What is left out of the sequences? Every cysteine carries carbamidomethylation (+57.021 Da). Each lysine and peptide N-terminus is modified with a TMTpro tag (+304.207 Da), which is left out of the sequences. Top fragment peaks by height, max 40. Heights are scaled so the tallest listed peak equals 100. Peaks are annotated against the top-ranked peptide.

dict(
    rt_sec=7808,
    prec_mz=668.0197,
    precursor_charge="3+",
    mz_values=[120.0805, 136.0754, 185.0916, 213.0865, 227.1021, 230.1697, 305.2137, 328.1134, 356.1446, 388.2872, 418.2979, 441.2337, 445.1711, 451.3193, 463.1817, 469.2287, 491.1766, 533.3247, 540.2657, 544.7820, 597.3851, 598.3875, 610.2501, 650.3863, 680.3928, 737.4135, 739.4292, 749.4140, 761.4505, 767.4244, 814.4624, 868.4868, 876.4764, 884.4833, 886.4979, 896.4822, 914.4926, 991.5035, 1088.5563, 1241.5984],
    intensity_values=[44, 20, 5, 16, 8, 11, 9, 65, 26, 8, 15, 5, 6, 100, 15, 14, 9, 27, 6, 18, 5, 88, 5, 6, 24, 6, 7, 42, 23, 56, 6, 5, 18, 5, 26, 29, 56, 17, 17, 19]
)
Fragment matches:
451.3193 → y1
598.3875 → y2
328.1134 → internal-PDD
914.4926 → b5
767.4244 → b4
120.0805 → imm. F
749.4140 → b4-H2O
896.4822 → b5-H2O
533.3247 → b2
886.4979 → a5
680.3928 → b3
761.4505 → y3
136.0754 → imm. Y
1241.5984 → b8
544.7820 → y6^2
876.4764 → y4
1088.5563 → y6
991.5035 → y5
213.0865 → internal-PD
418.2979 → b1
305.2137 → whole tag
491.1766 → internal-PDDY
739.4292 → a4
185.0916 → internal-PD-CO
Proposed sequence: LDFSFPDDYFK, 0.99
Calculated mass: 2001.0381 Da
Error: -0.4 ppm
Share of listed intensity explained: 85%
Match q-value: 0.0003
From protein: Triple functional domain protein (TRIO, O75962)
Residues: 3007-3017
Residues the ladder does not order: none

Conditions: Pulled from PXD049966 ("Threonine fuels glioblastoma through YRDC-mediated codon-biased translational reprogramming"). Sample organism: Homo sapiens. Recorded for this sample: strain: GSC456; material: glioblastoma stem cells; health: glioblastoma; fraction: 04. The proteins were cleaved with trypsin. Instrument: Orbitrap Fusion Lumos, HCD.